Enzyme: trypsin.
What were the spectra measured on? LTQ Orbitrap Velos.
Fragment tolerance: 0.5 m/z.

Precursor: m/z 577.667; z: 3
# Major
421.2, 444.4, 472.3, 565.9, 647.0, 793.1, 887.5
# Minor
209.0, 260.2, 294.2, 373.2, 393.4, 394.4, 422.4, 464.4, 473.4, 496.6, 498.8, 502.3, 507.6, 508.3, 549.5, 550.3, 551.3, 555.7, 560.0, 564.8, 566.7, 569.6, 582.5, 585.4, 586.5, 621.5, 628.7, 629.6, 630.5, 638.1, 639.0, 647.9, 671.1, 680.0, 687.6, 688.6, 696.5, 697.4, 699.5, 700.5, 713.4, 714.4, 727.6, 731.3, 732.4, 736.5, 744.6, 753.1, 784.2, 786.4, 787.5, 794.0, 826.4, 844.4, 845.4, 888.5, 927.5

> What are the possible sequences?
#1 EPIVEYLTSNIVLLK - 99%

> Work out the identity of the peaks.
209.0 [b2-H2O], 260.2 [y2], 373.2 [y3], 421.2 [b4-H2O], 422.4 [b4-H2O+i], 444.4 [y8(2+)], 464.4 [b8-H2O(2+)], 472.3 [y4], 550.3 [b5-H2O], 551.3 [b5-H2O+i], 564.8 [b10-H2O(2+)], 582.5 [y10(2+)], 585.4 [y5], 586.5 [y5+i], 630.5 [b11(2+)], 647.0 [y11(2+)], 680.0 [b12(2+)], 696.5 [y12(2+)], 699.5 [y6], 700.5 [y6+i], 713.4 [b6-H2O], 731.3 [b6], 732.4 [b6+i], 736.5 [b13(2+)], 753.1 [y13(2+)], 786.4 [y7], 787.5 [y7+i], 793.1 [b14(2+)], 826.4 [b7-H2O], 844.4 [b7], 845.4 [b7+i], 887.5 [y8], 888.5 [y8+i], 927.5 [b8-H2O]

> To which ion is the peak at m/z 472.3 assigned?
The ion at m/z 472.3 is y4, corresponding to the last 4 residues (VLLK), charge 1+.

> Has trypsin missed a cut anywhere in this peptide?
Missed sites: 0.

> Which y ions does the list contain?
y2, y3, y4, y5, y6, y7, y8, y10, y11, y12 and y13.